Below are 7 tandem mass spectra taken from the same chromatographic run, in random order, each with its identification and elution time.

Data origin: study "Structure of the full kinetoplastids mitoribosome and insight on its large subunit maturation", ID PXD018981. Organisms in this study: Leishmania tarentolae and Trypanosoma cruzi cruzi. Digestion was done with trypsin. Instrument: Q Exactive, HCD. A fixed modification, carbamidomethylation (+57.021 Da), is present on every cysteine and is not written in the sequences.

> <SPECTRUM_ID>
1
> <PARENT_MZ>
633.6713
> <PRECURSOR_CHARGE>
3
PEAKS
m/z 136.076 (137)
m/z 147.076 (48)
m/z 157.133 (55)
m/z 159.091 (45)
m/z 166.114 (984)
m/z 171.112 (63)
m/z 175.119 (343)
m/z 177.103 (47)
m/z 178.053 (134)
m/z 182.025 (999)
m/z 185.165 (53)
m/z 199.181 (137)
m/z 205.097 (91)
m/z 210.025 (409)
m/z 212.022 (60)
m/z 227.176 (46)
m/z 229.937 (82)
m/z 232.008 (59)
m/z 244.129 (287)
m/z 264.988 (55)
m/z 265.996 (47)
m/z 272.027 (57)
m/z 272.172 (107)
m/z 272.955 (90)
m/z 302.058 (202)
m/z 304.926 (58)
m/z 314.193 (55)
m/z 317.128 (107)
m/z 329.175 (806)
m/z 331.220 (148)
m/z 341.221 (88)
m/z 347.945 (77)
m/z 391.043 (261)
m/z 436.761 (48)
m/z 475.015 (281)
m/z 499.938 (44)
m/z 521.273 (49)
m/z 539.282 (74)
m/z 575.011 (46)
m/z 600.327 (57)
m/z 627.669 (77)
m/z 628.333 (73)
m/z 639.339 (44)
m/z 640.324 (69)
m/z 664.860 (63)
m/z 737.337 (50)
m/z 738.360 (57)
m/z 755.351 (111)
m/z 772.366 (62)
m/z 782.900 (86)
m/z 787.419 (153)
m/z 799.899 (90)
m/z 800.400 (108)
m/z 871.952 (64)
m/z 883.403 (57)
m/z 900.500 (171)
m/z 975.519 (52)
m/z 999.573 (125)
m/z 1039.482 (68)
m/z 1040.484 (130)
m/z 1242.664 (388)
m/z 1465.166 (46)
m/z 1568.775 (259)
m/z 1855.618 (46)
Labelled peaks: 175.12 = y1, 331.22 = y2, 166.11 = y2 2+, 600.33 = y5, 329.18 = y6 2+, 772.37 = y7, 205.10 = b2, 787.42 = b8, 900.50 = b9, 999.57 = b10, 1242.66 = b12, 1568.78 = b16, 314.19 = y2-NH3, 639.34 = y6-H2O, 640.32 = y6-NH3, 755.35 = y7-NH3, 883.40 = y8-NH3, 782.90 = y15-NH3 2+, 177.10 = a2, 627.67 = p-H2O 3+, 171.11 = int GL, 341.22 = int LVQ
Ranked matches:
- FGLGRQGALVQDGGPDRR (very high, 99%)
Retention time: 71.1 min

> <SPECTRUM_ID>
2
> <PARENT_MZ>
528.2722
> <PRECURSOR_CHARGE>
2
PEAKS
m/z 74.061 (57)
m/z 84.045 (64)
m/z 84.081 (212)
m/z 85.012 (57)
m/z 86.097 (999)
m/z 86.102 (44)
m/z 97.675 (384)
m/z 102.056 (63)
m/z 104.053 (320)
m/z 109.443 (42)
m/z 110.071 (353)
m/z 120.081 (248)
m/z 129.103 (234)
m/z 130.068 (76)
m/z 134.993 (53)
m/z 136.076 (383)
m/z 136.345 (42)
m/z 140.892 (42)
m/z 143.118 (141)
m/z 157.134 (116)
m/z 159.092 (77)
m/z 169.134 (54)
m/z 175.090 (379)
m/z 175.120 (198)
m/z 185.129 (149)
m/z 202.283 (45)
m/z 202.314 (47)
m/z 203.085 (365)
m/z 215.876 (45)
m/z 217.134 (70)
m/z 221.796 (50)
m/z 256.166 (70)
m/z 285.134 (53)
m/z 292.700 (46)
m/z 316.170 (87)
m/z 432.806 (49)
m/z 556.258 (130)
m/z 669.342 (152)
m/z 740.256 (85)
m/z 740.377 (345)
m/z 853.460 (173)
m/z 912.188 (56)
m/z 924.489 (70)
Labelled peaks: 175.12 = y1, 556.26 = y4, 669.34 = y5, 740.38 = y6, 853.46 = y7, 924.49 = y8, 203.09 = b2, 316.17 = b3, 175.09 = a2, 157.13 = int AI-CO, 185.13 = int AI, 256.17 = int AIA, 86.10 = immonium L/I, 104.05 = immonium M, 136.08 = immonium Y
Ranked matches:
- MAIALSMYR (very high, 99%)
Retention time: 103.8 min

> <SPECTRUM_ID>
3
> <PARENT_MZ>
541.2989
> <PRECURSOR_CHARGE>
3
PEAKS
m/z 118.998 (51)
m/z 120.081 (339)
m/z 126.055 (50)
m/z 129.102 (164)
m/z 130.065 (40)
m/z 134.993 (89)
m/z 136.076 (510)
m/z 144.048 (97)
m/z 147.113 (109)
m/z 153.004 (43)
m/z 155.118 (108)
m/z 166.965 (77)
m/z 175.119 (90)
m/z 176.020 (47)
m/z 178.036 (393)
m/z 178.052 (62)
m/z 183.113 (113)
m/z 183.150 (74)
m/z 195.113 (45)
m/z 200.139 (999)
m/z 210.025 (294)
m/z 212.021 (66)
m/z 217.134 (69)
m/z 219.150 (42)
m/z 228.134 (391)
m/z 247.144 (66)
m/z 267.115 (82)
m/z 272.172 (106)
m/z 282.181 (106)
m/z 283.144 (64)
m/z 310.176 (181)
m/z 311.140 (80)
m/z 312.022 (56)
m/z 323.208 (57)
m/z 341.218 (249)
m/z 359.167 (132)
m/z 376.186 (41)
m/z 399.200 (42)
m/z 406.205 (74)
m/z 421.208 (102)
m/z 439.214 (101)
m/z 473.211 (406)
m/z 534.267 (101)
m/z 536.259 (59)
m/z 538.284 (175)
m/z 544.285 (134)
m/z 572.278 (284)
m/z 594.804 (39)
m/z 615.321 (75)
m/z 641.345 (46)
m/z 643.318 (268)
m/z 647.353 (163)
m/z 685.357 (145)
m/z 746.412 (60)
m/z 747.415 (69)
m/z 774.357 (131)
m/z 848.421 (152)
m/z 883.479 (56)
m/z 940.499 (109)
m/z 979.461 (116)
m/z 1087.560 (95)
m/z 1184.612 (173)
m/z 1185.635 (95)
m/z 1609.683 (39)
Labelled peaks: 175.12 = y1, 406.21 = y4, 534.27 = y5, 647.35 = y6, 746.41 = y7, 883.48 = y8, 940.50 = y9, 1087.56 = y10, 544.29 = y10 2+, 1184.61 = y11, 641.35 = y12 2+, 228.13 = b2, 341.22 = b3, 323.21 = b3-H2O, 200.14 = a2, 399.20 = int PPFG, 536.26 = int PPFGH, 120.08 = immonium F
Ranked matches:
- NLLPPFGHVLQGSSR (very high, 99%)
Likely interfering peptide: RSDNVAMYFVEYK (3+), giving 147.11 = y1, 310.18 = y2, 359.17 = b3, 473.21 = b4, 538.28 = y4, 572.28 = b5, 643.32 = b6, 685.36 = y5, 774.36 = b7, 848.42 = y6, 979.46 = y7
Retention time: 108.6 min

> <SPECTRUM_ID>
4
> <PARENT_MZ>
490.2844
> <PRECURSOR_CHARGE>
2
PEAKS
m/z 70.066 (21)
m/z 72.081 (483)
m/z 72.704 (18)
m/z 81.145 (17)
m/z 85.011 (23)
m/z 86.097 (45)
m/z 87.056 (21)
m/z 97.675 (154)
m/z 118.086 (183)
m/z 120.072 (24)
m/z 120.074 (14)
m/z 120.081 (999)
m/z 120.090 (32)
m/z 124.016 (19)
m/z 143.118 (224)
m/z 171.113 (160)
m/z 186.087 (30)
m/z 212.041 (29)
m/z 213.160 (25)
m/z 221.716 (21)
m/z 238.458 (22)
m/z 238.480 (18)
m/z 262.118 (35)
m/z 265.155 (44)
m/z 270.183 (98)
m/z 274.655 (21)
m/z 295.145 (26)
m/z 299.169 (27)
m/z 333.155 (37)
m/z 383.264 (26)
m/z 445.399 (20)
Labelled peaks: 118.09 = y1, 265.16 = y2, 171.11 = b2, 270.18 = b3, 383.26 = b4, 143.12 = a2, 186.09 = int AN, 213.16 = int VL, 262.12 = int NF, 295.15 = int FF, 299.17 = int LAN, 333.16 = int ANF, 72.08 = immonium V, 86.10 = immonium L/I, 87.06 = immonium N, 120.08 = immonium F
Ranked matches:
- AVVLANFFV (very high, 99%)
Retention time: 140.5 min

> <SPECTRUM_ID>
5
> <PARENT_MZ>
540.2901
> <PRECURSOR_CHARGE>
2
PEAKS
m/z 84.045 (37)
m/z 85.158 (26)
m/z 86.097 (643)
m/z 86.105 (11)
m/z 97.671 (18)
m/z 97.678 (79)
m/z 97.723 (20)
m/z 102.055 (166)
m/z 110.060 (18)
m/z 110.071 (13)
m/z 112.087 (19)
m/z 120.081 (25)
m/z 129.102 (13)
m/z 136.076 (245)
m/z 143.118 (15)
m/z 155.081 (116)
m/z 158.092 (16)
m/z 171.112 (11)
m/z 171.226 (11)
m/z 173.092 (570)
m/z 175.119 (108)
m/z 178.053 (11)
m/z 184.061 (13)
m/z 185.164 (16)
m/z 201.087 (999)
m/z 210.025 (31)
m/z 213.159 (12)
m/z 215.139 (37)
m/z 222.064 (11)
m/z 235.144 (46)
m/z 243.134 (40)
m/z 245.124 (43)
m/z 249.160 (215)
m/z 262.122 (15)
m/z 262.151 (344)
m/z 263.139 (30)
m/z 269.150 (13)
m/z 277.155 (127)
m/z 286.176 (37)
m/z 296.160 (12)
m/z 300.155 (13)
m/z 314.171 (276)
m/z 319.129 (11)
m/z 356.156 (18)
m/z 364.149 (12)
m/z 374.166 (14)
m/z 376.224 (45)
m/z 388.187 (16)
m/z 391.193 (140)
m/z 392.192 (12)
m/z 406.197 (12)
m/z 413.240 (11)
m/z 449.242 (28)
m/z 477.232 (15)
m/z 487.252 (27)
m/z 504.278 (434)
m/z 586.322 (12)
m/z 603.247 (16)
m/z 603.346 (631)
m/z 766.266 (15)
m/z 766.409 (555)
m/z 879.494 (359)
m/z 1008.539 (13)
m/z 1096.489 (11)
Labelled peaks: 175.12 = y1, 262.15 = y2, 391.19 = y3, 504.28 = y4, 603.35 = y5, 766.41 = y6, 879.49 = y7, 1008.54 = y8, 201.09 = b2, 314.17 = b3, 477.23 = b4, 158.09 = y1-NH3, 245.12 = y2-NH3, 374.17 = y3-NH3, 487.25 = y4-NH3, 586.32 = y5-NH3, 296.16 = b3-H2O, 173.09 = a2, 286.18 = a3, 449.24 = a4, 185.16 = int VL-CO, 213.16 = int VL, 215.14 = int EL-CO, 235.14 = int YV-CO, 243.13 = int EL, 249.16 = int LY-CO, 263.14 = int YV, 277.16 = int LY, 376.22 = int LYV, 388.19 = int ELY-H2O, 406.20 = int ELY, 84.05 = immonium E-H2O, 86.10 = immonium L/I, 102.06 = immonium E, 112.09 = immonium R-NH3, 136.08 = immonium Y
Ranked matches:
- AELYVLESR (very high, 99%)
Retention time: 88.2 min

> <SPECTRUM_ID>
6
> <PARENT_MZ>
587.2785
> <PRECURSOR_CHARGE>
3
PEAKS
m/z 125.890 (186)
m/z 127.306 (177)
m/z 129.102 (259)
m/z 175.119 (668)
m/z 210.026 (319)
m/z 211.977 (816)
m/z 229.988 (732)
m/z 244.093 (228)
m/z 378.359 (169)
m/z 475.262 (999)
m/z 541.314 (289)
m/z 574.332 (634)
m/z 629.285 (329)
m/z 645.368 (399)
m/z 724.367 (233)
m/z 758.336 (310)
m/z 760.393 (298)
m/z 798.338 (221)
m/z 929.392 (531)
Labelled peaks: 175.12 = y1, 475.26 = y4, 574.33 = y5, 645.37 = y6, 760.39 = y7, 629.29 = b5, 758.34 = b6, 929.39 = b9, 244.09 = int EGG
Ranked matches:
- RIDEDEGGGADAVTAQR (very high, 99%)
Retention time: 51.9 min

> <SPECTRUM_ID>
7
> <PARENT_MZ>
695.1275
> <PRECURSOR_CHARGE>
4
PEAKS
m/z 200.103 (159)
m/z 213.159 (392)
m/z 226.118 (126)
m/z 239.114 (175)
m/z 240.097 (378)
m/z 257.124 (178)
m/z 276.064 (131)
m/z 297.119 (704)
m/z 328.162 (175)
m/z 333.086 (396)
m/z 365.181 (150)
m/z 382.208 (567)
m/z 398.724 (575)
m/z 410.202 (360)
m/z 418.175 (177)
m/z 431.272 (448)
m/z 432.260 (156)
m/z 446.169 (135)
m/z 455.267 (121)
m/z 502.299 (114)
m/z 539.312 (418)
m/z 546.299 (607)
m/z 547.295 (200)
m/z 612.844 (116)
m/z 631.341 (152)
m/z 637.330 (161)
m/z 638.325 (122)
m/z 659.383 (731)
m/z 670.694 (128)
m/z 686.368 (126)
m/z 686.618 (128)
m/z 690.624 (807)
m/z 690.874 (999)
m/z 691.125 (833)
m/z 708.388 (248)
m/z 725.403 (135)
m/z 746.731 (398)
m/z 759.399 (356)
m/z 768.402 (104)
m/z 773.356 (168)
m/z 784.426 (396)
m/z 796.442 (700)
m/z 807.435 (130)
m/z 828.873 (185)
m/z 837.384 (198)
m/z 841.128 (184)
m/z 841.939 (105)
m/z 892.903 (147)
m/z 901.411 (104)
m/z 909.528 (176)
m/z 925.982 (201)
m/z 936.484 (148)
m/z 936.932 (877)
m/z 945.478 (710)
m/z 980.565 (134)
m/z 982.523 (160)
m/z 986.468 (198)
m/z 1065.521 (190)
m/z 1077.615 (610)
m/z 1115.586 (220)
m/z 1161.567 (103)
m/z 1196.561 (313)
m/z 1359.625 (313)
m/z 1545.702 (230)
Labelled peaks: 431.27 = y4, 546.30 = y5, 659.38 = y6, 796.44 = y7, 398.72 = y7 2+, 909.53 = y8, 455.27 = y8 2+, 980.57 = y9, 1077.62 = y10, 539.31 = y10 2+, 612.84 = y11 2+, 725.40 = y13 2+, 670.69 = y17 3+, 708.39 = y18 3+, 746.73 = y19 3+, 784.43 = y20 3+, 841.13 = y22 3+, 257.12 = b2, 239.11 = b2-H2O, 240.10 = b2-NH3, 297.12 = b3-NH3, 410.20 = b4-NH3, 637.33 = b6-H2O, 768.40 = b13-H2O 2+, 841.94 = b14-H2O 2+, 925.98 = b16-H2O 2+, 982.52 = b17-H2O 2+, 690.62 = p-H2O 4+, 690.87 = p-NH3 4+, 226.12 = int QP, 691.13 = p-NH3 4+ isotope
Ranked matches:
- QQGLLDLFERQPQFPAIHIDKAGR (very high, 99%)
Likely interfering peptide: IVAQQWYMEELFDREK (3+), giving 213.16 = b2, 432.26 = y3, 807.44 = y6, 936.48 = y7, 1065.52 = y8, 1196.56 = y9, 1359.63 = y10, 1545.70 = y11
Retention time: 131.4 min